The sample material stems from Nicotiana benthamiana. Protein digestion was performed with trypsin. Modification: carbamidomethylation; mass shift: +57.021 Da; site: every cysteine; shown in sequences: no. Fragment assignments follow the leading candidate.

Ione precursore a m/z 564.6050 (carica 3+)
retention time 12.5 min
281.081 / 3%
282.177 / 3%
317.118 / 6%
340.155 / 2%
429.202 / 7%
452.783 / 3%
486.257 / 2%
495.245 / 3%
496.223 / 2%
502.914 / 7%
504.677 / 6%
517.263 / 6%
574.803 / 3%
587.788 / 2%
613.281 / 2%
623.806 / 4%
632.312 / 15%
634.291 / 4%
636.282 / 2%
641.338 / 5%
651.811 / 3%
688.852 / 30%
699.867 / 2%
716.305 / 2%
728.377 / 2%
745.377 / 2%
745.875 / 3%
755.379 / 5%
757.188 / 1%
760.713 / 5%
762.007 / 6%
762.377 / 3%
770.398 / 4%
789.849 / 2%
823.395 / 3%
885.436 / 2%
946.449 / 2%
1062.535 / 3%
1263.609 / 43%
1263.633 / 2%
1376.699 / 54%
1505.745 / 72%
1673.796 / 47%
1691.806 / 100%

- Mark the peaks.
  634.29 y5 | 762.38 y6 +K | 574.80 y10 2+ | 1263.61 y11 +D | 632.31 y11 2+ | 1376.70 y12 +I | 688.85 y12 2+ | 1505.75 y13 +E | 429.20 b4 | 651.81 b12 2+ | 623.81 y11-NH3 2+ | 1691.81 p | 486.26 internal IKDE

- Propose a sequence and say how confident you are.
  GEEIDSSVIKDEQSR
Conf.: secure, 99%

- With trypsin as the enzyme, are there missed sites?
  1 skipped, after K10.